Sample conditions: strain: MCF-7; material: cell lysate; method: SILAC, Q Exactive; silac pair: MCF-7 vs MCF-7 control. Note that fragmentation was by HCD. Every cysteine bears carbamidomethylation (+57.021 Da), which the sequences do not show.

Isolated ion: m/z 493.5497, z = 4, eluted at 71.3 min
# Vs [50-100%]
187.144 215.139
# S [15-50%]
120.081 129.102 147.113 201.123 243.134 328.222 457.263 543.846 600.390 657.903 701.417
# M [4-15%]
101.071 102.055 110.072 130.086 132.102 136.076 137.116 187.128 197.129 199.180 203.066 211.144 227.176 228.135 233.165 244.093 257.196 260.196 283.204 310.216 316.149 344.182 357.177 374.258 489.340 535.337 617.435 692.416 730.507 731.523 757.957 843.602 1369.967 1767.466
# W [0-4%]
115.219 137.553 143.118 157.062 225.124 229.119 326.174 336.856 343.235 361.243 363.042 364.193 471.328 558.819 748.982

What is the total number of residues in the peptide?
It contains 17 residues.

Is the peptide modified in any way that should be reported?
Negative.

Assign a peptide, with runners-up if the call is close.
TLLEISDLNELLKKTLK 0.99

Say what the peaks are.
102.055 Imm-E; 129.102 y1-18; 130.086 y1-17; 147.113 y1; 187.144 a2; 197.129 b2-18; 199.180 internal LL-28; 201.123 internal IS; 203.066 internal SD; 215.139 b2; 225.124 internal LE-18; 227.176 internal LL; 228.135 internal LN; 229.119 internal DL; 243.134 internal LE; 244.093 internal NE; 257.196 internal KK; 260.196 y2; 310.216 b3-18; 316.149 internal ISD; 328.222 b3; 343.235 y3-18; 357.177 internal LNE; 361.243 y3; 457.263 b4; 471.328 y4-18; 489.340 y4; 535.337 y9-17^2+; 543.846 y9^2+; 600.390 y10^2+; 617.435 y5; 657.903 y11^2+; 692.416 y12-18^2+; 701.417 y12^2+; 730.507 y6; 757.957 y13^2+; 843.602 y7

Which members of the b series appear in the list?
b2, b3 and b4.